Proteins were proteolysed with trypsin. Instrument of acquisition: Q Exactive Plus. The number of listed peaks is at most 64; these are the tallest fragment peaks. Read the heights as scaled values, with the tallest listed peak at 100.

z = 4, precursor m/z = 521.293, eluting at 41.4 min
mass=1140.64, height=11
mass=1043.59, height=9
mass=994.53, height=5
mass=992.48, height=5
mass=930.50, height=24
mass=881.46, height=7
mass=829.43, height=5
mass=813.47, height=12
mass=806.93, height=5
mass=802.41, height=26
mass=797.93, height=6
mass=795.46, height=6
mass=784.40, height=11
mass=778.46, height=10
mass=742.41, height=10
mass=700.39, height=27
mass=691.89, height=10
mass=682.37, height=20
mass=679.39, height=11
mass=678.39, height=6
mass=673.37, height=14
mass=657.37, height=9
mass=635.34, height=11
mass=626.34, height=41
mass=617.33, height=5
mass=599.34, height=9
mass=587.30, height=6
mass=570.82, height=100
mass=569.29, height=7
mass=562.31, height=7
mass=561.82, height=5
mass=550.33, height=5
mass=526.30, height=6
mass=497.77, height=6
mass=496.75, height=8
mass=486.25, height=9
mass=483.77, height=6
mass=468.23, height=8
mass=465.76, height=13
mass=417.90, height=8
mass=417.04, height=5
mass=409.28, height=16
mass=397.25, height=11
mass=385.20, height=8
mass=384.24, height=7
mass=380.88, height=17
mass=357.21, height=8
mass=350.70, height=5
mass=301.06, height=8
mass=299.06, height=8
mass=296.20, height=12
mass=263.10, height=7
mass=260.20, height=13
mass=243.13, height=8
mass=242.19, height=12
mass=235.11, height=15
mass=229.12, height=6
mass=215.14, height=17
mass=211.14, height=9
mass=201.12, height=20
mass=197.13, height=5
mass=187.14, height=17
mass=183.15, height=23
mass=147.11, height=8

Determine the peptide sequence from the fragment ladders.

The precursor at m/z 521.293, charge 4+, has a neutral mass of 2081.143 Da.

y series, read from the C-terminus, starting from water plus a proton (19.018):
y1 147.11: +128.09 = K
y2 260.20: +113.09 = L/I
y3 397.25: +137.05 = H
y4 526.30: +129.05 = E
y5 673.37: +147.07 = F
y6 802.41: +129.04 = E
y7 930.50: +128.09 = K
y8 1043.59: +113.09 = L/I
y9 1140.64: +97.05 = P
MH+ minus the last y ion: 941.51 = a gap, left open

b series, read from the N-terminus, starting from a proton (1.007):
b2 242.19: +241.18 = possibly K + L/I
b3 357.21: +115.02 = D
b5 599.34: +242.13 = possibly E + L/I, or K + N
b6 700.39: +101.05 = T
b7 813.47: +113.08 = L/I

Across the two ladders, b 813.47 to the complement of y 1140.64: 129.05 = E

Reading, N- to C-terminus: {241.18}D{242.13}TLEPLKEFEHLK (unresolved stretches are given as masses). Leu and Ile weigh the same, so both are written L.

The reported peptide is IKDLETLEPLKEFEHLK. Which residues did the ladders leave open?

Gap 241.18 -> IK (241.179)
Gap 242.13 -> LE (242.127)
Peptide mass: 2081.141 Da (calculated).

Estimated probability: 0.99
Peaks accounted for: 147.11 (y1), 260.20 (y2), 397.25 (y3), 526.30 (y4), 673.37 (y5), 802.41 (y6), 930.50 (y7), 465.76 (y7(2+)), 1043.59 (y8), 1140.64 (y9), 570.82 (y9(2+)), 380.88 (y9(3+)), 635.34 (y10(2+)), 691.89 (y11(2+)), 742.41 (y12(2+)), 806.93 (y13(2+)), 242.19 (b2), 357.21 (b3), 599.34 (b5), 700.39 (b6), 350.70 (b6(2+)), 813.47 (b7), 784.40 (y6-H2O), 561.82 (y9-H2O(2+)), 562.31 (y9-NH3(2+)), 626.34 (y10-H2O(2+)), 797.93 (y13-H2O(2+)), 682.37 (b6-H2O), 795.46 (b7-H2O), 183.15 (int PL-CO), 187.14 (int TL-CO), 197.13 (int TL-H2O), 201.12 (int DL-CO), 211.14 (int PL), 215.14 (int TL), 229.12 (int DL), 243.13 (int LE), 486.25 (int KDLE)